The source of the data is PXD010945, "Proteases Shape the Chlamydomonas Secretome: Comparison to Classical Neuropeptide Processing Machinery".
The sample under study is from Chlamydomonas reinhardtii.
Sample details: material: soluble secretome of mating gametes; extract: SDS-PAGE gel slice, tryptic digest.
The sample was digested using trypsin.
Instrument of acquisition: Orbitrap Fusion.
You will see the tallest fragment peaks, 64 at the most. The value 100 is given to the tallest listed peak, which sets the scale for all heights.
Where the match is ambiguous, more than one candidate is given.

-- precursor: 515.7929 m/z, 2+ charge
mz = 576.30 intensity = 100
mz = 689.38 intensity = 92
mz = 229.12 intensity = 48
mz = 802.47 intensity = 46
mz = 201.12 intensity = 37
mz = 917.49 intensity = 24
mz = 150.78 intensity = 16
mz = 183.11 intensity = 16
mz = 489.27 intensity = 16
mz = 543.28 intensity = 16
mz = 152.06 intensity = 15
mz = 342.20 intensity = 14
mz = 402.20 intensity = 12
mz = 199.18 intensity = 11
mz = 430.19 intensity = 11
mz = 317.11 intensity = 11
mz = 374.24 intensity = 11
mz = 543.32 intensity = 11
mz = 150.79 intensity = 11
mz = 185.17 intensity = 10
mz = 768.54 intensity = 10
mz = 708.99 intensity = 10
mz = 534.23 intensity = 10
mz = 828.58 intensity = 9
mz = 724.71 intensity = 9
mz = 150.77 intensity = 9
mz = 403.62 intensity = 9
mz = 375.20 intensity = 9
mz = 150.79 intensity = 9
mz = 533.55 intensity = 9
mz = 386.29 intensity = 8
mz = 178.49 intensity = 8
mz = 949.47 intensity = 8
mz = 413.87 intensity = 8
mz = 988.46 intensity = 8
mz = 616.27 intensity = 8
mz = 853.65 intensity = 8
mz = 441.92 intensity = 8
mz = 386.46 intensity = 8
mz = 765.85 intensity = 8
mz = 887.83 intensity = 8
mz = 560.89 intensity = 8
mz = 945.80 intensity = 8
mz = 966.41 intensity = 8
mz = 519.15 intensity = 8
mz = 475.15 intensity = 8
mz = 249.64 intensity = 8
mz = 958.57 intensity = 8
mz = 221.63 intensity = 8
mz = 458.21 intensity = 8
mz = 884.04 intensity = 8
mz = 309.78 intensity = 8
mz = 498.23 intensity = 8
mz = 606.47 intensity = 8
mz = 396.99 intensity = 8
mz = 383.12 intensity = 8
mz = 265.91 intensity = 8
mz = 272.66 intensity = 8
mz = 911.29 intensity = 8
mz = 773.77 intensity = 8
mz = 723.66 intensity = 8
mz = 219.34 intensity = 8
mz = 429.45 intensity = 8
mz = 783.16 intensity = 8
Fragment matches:
ion	m/z
y3 +NIK	374.24
y4 +D	489.27
y5 +S	576.30
y6 +L	689.38
y7 +I	802.47
y8 +D	917.49
b2 +LD	229.12
b3 +I	342.20
a2	201.12
internal-SDN	317.11
internal-LSDN	430.19
Proposed peptide: LDILSDNIK [very strong]
Modifications: none
Mass error: +0.6 ppm
Explained intensity: 46%
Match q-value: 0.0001
Source protein: Hydroxyproline-rich cell wall protein (CHLRE_16g693600v5, A0A2K3CSD7)
Organism: Chlamydomonas reinhardtii